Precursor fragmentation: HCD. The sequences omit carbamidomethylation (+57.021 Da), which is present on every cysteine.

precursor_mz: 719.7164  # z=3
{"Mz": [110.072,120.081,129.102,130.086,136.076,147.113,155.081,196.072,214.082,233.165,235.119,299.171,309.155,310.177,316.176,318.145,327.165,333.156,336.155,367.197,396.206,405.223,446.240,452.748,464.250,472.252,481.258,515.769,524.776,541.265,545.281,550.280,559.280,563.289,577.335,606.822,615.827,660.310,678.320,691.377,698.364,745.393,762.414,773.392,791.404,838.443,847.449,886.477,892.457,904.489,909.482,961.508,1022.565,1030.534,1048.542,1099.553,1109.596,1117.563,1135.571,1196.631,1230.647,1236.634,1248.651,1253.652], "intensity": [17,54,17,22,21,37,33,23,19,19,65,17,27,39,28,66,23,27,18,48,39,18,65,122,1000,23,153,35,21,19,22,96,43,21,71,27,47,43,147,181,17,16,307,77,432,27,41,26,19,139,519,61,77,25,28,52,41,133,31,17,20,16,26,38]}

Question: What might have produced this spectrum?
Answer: HPVASADLLGSSLFANIPGYK, probability 99%

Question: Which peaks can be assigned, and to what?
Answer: imm. H at 110.072, imm. F at 120.081, y1-H2O at 129.102, y1-NH3 at 130.086, imm. Y at 136.076, y1 at 147.113, PG internal at 155.081, b2 at 235.119, ANI internal at 299.171, y2 at 310.177, b3-H2O at 316.176, PGY internal at 318.145, FAN internal at 333.156, y3 at 367.197, b8++ at 396.206, b4 at 405.223, y4-H2O at 446.240, b9++ at 452.748, y4 at 464.250, b10-H2O++ at 472.252, b10++ at 481.258, b11-H2O++ at 515.769, b11++ at 524.776, PVASAD internal at 541.265, b6-H2O at 545.281, b12-H2O++ at 559.280, b6 at 563.289, y5 at 577.335, b13-H2O++ at 615.827, b7-H2O at 660.310, b7 at 678.320, y6 at 691.377, b14++ at 698.364, y7-NH3 at 745.393, y7 at 762.414, b8-H2O at 773.392, b8 at 791.404, b17-H2O++ at 838.443, b17++ at 847.449, b9-H2O at 886.477, y8-NH3 at 892.457, b9 at 904.489, y8 at 909.482, b10 at 961.508, y9 at 1022.565, b11-H2O at 1030.534, b11 at 1048.542, y10 at 1109.596, b12-H2O at 1117.563, b12 at 1135.571, y11 at 1196.631, b13-H2O at 1230.647, y12-NH3 at 1236.634, b13 at 1248.651, y12 at 1253.652

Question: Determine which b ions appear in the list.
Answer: b2, b4, b6, b7, b8, b9, b10, b11, b12, b13, b14 and b17.

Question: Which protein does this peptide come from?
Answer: Ubiquitin-like modifier-activating enzyme ATG7 (ATG7, O95352), residues 527 to 547.

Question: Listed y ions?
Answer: y1, y2, y3, y4, y5, y6, y7, y8, y9, y10, y11 and y12.

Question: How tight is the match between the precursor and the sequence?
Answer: The error is +0.4 ppm, given a calculated m/z of 719.7161.